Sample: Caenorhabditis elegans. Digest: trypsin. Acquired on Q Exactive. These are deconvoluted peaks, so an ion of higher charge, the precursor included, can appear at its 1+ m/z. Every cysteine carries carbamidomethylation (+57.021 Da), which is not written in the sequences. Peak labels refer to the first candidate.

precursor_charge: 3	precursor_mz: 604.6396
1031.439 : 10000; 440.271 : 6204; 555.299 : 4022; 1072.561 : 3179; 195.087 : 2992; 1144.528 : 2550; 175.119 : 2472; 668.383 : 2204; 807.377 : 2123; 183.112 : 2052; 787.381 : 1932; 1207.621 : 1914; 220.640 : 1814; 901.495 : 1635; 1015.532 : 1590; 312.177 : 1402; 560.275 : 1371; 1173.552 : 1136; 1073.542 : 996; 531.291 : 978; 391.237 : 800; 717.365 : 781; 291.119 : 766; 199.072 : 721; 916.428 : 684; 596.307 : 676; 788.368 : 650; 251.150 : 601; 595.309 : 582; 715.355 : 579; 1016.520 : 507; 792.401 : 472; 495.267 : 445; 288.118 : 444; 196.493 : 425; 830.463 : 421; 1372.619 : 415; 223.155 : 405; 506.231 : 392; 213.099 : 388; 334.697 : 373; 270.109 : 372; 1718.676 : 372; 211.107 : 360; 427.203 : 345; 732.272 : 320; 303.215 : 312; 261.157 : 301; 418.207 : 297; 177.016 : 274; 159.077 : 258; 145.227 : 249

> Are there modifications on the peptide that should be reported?
Yes, record cyclisation to pyroglutamate on the N-terminus.

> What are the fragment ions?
{"303.22": "y2", "440.27": "y3", "220.64": "y3²⁺", "555.30": "y4", "668.38": "y5", "334.70": "y5²⁺", "391.24": "y6²⁺", "211.11": "b2", "495.27": "b5", "787.38": "b7", "916.43": "b8", "1031.44": "b9", "1144.53": "b10", "1372.62": "b12", "792.40": "y13-H2O²⁺", "183.11": "a2"}

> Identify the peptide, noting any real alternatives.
{"[Gln->pyro-Glu]-QVAGRYEEDLIDHRK": "very high, 99%"}